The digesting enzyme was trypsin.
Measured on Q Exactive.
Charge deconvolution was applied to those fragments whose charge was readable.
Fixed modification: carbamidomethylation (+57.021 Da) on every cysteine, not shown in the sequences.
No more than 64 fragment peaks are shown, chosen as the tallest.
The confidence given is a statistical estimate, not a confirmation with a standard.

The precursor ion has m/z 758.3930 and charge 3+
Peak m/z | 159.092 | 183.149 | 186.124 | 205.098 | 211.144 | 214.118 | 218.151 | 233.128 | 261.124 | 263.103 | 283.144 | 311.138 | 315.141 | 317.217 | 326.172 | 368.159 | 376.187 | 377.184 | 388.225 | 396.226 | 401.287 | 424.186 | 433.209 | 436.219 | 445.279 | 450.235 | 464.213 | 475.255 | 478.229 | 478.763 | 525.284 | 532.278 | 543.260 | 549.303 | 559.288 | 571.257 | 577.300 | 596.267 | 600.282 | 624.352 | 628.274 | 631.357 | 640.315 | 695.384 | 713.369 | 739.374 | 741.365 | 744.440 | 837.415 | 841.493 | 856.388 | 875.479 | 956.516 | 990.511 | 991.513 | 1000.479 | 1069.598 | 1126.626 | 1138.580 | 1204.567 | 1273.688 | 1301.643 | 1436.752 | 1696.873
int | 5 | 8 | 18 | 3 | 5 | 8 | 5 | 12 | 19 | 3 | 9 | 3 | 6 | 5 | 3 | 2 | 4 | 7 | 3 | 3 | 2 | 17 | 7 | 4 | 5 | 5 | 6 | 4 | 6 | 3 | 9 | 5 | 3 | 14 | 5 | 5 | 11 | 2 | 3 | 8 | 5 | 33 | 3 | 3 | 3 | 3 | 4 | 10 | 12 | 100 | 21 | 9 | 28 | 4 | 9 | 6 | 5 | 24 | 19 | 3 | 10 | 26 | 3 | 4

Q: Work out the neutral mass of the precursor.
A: 2272.157 Da, i.e. (m/z − 1.00728) × 3.

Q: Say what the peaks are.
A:
  159.092 immonium W
  183.149 int IP-CO
  205.098 int FG
  211.144 int IP
  218.151 y2
  233.128 int PY-CO
  261.124 int PY
  283.144 int YF-CO
  311.138 int YF
  317.217 y3
  326.172 int LDP
  368.159 int YFG
  424.186 int PYY
  433.209 int FGLD
  436.219 a5
  445.279 y4
  464.213 b5
  478.763 y8 2+
  525.284 int PIWQ
  549.303 a6
  559.288 b6-H2O
  571.257 int PYYF
  577.300 b6
  624.352 int PIWQV
  628.274 int PYYFG
  631.357 y5
  695.384 int PIWQVA
  741.365 int PYYFGL
  744.440 y6
  837.415 b8
  841.493 y7
  956.516 y8
  1000.479 b9
  1069.598 y9
  1126.626 y10
  1204.567 b11
  1273.688 y11
  1436.752 y12
  1696.873 y14

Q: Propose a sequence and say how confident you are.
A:
1. VGYSGIPYYFGLDPIWQVAK, probability 99%

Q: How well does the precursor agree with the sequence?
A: Theory gives m/z 758.3929; the error is then +0.1 ppm.

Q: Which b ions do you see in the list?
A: b5, b6, b8, b9 and b11.

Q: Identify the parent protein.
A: V-type proton ATPase subunit a (NEMVEDRAFT_v1g234753, A7S1B9), residues 517 to 536; the same sequence is also encoded elsewhere (other genes: 1).